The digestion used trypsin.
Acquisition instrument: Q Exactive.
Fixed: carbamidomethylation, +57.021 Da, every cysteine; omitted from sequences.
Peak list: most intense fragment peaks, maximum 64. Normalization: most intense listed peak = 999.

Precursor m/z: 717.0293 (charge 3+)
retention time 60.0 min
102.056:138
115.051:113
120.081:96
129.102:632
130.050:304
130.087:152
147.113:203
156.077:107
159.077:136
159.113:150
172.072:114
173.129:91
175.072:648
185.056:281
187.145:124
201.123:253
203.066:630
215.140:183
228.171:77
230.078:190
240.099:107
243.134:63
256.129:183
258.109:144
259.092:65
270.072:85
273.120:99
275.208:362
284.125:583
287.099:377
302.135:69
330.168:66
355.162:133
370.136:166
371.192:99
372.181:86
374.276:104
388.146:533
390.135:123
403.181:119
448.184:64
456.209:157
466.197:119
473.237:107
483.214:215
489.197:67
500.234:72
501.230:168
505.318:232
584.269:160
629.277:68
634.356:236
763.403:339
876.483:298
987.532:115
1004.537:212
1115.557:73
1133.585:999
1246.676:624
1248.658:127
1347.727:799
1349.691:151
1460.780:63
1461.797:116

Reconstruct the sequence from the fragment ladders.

Since the precursor at m/z 717.0293 has charge 3+, its neutral mass is 2148.066 Da.

y ladder (C-terminus first), start = water + proton (19.018):
y1 147.113: +128.095 = K
y2 275.208: +128.095 = K
y3 374.276: +99.068 = V
y4 505.318: +131.042 = M
y5 634.356: +129.038 = E
y6 763.403: +129.047 = E
y7 876.483: +113.080 = L/I
y8 1004.537: +128.054 = Q
y9 1133.585: +129.048 = E
y10 1246.676: +113.091 = L/I
y11 1347.727: +101.051 = T
Last y ion to MH+: 801.35 = a stretch that the mass alone does not identify

From a start of one proton (1.007), the b ions read from the N-terminal end:
b2 203.066: +202.059 = tentatively A + M, or D + S, order unknown
b3 302.135: +99.069 = V
b4 403.181: +101.046 = T

From b 403.181, y 1347.727 and the neutral mass: 399.17 = a stretch that the mass alone does not identify

Together the steps give [gap 202.059]VT[gap 399.17]TLEQLEEMVKK, with each open stretch written as its mass. L = Leu or Ile.

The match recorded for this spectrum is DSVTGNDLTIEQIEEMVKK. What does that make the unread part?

202.059: DS, 202.059 by calculation
399.17: GNDL, 399.175 by calculation
The peptide's calculated mass is 2148.062 Da.

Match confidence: 99%
Fragment ions:
- y(9)+, 1133.585
- y(11)+, 1347.727
- a(2)+, 175.072
- y(1)-H2O+, 129.102
- b(2)+, 203.066
- y(10)+, 1246.676
- b(3)-H2O+, 284.125
- internal TGND, 388.146
- internal GND, 287.099
- y(2)+, 275.208
- y(6)+, 763.403
- y(7)+, 876.483
- b(2)-H2O+, 185.056
- internal VT, 201.123
- y(5)+, 634.356
- y(4)+, 505.318
- y(8)+, 1004.537
- y(1)+, 147.113
- internal ND, 230.078
- internal LT, 215.140
- y(1)-NH3+, 130.087
- internal EQ, 258.109
- immonium E, 102.056
- internal TG, 159.077
- internal LT-CO, 187.145
- internal EEM, 390.135
- b(4)+, 403.181
- y(8)-NH3+, 987.532
- internal GN, 172.072
- internal EQ-H2O, 240.099
- y(3)+, 374.276
- internal IEQ, 371.192
- internal TGN, 273.120
- internal VT-CO, 173.129
- internal VK, 228.171
- y(9)-H2O+, 1115.557
- internal EQIE, 500.234
- b(3)+, 302.135
- internal DLT, 330.168
- internal EE, 259.092
- y(12)+, 1460.780
- internal IE, 243.134